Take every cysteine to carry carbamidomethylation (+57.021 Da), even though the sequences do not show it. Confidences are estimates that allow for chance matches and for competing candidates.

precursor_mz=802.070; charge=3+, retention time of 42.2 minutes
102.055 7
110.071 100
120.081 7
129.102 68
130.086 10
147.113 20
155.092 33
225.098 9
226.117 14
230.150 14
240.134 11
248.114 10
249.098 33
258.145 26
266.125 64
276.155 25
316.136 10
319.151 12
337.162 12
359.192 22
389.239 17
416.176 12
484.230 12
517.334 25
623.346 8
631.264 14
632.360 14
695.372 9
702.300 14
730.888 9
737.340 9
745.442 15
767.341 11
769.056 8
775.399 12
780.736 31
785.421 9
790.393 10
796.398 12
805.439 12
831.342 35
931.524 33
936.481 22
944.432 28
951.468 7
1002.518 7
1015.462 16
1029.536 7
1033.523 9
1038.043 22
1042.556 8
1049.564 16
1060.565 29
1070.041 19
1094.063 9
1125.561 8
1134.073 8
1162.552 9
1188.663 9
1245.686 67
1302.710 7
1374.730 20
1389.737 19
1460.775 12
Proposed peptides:
#1 HQAFM[+15.9949]AELASNKEWLDKIEK - 0.99
Modifications: oxidation on M5
Chemical formula: C107H166N28O33S
Theoretical neutral mass: 2403.1893 Da
Bond coverage: 19 of 19
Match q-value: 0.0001
Taxon: Homo sapiens
Measured neutral mass: 2403.188 Da
Annotation: 147.113 [y1] | 276.155 [y2] | 389.239 [y3] | 517.334 [y4] | 632.360 [y5] | 745.442 [y6] | 931.524 [y7] | 1060.565 [y8] | 1188.663 [y9] | 1302.710 [y10] | 1389.737 [y11] | 695.372 [y11²⁺] | 1460.775 [y12] | 730.888 [y12²⁺] | 1070.041 [y18²⁺] | 1134.073 [y19²⁺] | 266.125 [b2] | 337.162 [b3] | 484.230 [b4] | 631.264 [b5] | 316.136 [b5²⁺] | 702.300 [b6] | 831.342 [b7] | 416.176 [b7²⁺] | 944.432 [b8] | 1015.462 [b9] | 737.340 [b13²⁺] | 129.102 [y1-H2O] | 130.086 [y1-NH3] | 258.145 [y2-H2O] | 1042.556 [y8-H2O] | 1038.043 [y18-CH4SO²⁺] | 1125.561 [y19-NH3²⁺] | 248.114 [b2-H2O] | 249.098 [b2-NH3] | 319.151 [b3-H2O] | 767.341 [b7-CH4SO] | 951.468 [b9-CH4SO] | 780.736 [precursor-CH4SO³⁺] | 796.398 [precursor-NH3³⁺] | 102.055 [imm E] | 110.071 [imm H] | 120.081 [imm F]

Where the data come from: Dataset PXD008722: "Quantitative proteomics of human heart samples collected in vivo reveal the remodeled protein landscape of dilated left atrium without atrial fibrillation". The biological source of the sample is Homo sapiens. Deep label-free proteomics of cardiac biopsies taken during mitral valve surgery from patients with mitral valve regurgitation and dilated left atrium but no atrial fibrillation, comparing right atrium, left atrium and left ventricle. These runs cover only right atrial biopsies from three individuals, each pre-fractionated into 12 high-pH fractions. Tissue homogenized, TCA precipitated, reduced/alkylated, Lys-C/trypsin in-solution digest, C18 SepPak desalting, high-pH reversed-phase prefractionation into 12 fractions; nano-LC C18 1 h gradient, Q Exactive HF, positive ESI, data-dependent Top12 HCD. Sample details: material: right atrium biopsy; clinical group: mitral valve regurgitation; fraction: 2. Protease used: trypsin. Ion dissociation was performed by HCD.